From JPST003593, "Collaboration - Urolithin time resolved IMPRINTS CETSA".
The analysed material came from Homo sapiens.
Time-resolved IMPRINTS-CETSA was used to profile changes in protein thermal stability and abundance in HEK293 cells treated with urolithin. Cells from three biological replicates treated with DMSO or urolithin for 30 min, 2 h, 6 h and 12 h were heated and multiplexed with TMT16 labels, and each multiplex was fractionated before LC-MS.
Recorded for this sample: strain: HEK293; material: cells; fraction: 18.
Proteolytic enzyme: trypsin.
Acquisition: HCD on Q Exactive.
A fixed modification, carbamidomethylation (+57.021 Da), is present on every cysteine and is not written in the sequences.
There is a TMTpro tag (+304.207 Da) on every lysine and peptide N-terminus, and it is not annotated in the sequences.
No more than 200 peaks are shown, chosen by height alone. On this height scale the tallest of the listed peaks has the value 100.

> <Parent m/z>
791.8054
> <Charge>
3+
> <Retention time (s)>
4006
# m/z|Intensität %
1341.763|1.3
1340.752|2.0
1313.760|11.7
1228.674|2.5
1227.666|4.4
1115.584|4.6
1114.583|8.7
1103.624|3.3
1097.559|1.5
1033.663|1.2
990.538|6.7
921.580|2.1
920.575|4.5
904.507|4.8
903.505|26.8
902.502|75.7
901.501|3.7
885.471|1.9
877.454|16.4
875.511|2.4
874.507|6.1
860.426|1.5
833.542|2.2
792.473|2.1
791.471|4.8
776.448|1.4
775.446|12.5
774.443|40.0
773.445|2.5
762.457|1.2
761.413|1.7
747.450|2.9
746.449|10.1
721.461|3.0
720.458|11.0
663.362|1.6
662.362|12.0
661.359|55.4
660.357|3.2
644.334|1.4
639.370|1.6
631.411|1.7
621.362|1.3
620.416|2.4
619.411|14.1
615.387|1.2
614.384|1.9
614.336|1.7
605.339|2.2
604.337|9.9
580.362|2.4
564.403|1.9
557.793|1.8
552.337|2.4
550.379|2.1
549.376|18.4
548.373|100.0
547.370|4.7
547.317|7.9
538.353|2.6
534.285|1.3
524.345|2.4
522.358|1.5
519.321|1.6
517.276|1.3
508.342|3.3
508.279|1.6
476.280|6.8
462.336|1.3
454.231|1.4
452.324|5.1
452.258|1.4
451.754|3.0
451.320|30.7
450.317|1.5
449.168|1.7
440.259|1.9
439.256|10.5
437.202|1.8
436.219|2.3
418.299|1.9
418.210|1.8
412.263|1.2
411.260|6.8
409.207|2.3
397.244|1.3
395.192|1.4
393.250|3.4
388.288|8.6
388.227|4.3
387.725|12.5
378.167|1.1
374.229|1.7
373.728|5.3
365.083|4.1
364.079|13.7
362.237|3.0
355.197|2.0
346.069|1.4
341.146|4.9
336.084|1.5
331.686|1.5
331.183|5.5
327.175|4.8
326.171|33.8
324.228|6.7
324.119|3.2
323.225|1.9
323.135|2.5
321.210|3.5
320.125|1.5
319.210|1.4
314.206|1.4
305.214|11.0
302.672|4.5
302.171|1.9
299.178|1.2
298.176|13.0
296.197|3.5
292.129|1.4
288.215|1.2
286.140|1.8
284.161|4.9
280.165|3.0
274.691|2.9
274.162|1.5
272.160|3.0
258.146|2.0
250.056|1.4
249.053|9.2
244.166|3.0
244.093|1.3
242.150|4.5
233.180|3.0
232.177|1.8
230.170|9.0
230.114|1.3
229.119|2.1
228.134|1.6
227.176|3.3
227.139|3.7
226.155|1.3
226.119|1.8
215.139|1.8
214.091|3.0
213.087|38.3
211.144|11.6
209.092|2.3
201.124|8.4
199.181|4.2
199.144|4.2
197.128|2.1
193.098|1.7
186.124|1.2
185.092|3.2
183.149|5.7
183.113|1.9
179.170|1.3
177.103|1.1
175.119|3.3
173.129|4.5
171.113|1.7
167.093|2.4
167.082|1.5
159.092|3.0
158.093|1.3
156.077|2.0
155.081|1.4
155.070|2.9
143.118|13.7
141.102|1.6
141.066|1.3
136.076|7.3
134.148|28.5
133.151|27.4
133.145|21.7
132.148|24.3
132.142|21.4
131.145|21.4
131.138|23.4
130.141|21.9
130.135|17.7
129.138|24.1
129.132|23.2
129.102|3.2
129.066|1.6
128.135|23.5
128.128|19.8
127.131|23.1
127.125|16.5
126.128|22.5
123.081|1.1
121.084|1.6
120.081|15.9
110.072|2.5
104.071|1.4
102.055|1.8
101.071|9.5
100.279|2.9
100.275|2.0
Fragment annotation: y1 +K = 451.320; y2 +P = 548.373; y2²⁺ = 274.691; y3 +A = 619.411; y4 +T = 720.458; y5 +L = 833.542; y6 +S = 920.575; y7 +I = 1033.663; b1 +G = 362.237; b2 +N = 476.280; b3 +A = 547.317; b4 +G = 604.337; b5 +G = 661.359; b6 +I = 774.443; b7 +Q = 902.502; b9 +PD = 1114.583; b10 +L = 1227.666; b11 +L = 1340.752; b5-NH3 = 644.334; b7-NH3 = 885.471; b9-NH3 = 1097.559; a3 = 519.321; a6 = 746.449; a7 = 874.507; internal AG = 129.066; internal GI-CO = 143.118; internal GI = 171.113; internal IS-CO = 173.129; internal IS-H2O = 183.113; internal PD-CO = 185.092; internal LT-H2O = 197.128; internal LL-CO = 199.181; internal IS = 201.124; internal PD = 213.087; internal LT = 215.139; internal QP = 226.119; internal LL = 227.176; internal GGI = 228.134; internal DL = 229.119; internal IQ = 242.150; internal SLT-H2O = 284.161; internal LIS-H2O = 296.197; internal SLT = 302.171; internal LIS = 314.206; internal PDL = 326.171; internal QPD = 341.146; internal PDLL = 439.256; internal IQPD = 454.231; internal PDLLI = 552.337; internal PDLLIS = 639.370; imm. Q = 101.071; intact tag = 305.214; reporter ion = 126.128; reporter ion = 127.125; reporter ion = 127.131; reporter ion = 128.128; reporter ion = 128.135; reporter ion = 129.132; reporter ion = 129.138; reporter ion = 130.135; reporter ion = 130.141; reporter ion = 131.138; reporter ion = 131.145; reporter ion = 132.142; reporter ion = 132.148; reporter ion = 133.145; reporter ion = 133.151; reporter ion = 134.148; internal PD+i = 214.091; internal PDL+i = 327.175; internal PDLL+i = 440.259; y1+i = 452.324; y2+i = 549.376; y2+2i = 550.379; b4+i = 605.339; y3+i = 620.416; b5+i = 662.362; b5+2i = 663.362; y4+i = 721.461; a6+i = 747.450; b6+i = 775.446; b6+2i = 776.448; a7+i = 875.511; b7+i = 903.505; b7+2i = 904.507; y6+i = 921.580; b9+i = 1115.584; b10+i = 1228.674; b11+i = 1341.763
Candidates, best first:
* GNAGGIQPDLLISLTAPK [very strong, 99%]
Formula: C94[13C]14H183N23[15N]4O31
Theoretical neutral mass: 2372.3924 Da
Matched intensity: 74%
Bonds covered: 16 of 17
Species: Homo sapiens
Measured neutral mass: 2372.394 Da
Order not shown by the fragments: P8-D9